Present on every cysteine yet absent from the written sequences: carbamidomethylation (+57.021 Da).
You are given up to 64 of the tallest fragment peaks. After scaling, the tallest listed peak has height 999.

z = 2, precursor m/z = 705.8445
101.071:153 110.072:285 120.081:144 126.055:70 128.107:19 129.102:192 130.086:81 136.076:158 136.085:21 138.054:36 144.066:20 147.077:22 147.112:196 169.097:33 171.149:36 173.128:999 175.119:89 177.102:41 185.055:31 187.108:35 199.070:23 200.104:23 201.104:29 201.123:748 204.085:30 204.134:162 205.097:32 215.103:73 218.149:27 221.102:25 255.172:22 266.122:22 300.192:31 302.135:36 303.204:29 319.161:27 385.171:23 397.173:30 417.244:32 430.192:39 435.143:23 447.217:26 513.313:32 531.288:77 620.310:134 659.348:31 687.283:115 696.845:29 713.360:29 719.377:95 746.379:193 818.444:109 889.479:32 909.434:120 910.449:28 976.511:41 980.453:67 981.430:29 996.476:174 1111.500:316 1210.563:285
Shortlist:
1. TVVDSYSQNNVGK (almost certain)
PTMs: none
Elemental formula: C59H95N17O23
Monoisotopic mass: 1409.6787 Da
Bond coverage: 11 of 12
Marked peaks: 173.128 -> a2 | 201.123 -> b2 | 1111.500 -> y10 | 1210.563 -> y11 | 147.112 -> y1 | 746.379 -> y7 | 129.102 -> y1-H2O | 996.476 -> y9 | 204.134 -> y2 | 136.076 -> immonium Y | 101.071 -> immonium Q | 909.434 -> y8 | 130.086 -> y1-NH3 | 531.288 -> y5 | 215.103 -> internal VD | 302.135 -> internal VDS | 187.108 -> y2-NH3 | 417.244 -> y4 | 300.192 -> b3 | 659.348 -> y6 | 696.845 -> parent-H2O++ | 303.204 -> y3

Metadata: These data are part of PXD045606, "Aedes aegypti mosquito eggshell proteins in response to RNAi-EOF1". Sample organism: Aedes aegypti aegypti. Aedes aegypti females were injected with dsRNA against eggshell organizing factor 1 (EOF1) or a firefly luciferase control, then blood fed. Eggshells from mature follicles were isolated and their proteins compared by proteomics to find proteins changed by EOF1 knockdown. Conditions of this sample: material: eggshell from mature ovarian follicles; extract: 6 M guanidine hydrochloride extraction, gel band; time: 4 days after blood meal. Proteolytic enzyme: trypsin. Note that the instrument was Q Exactive Plus.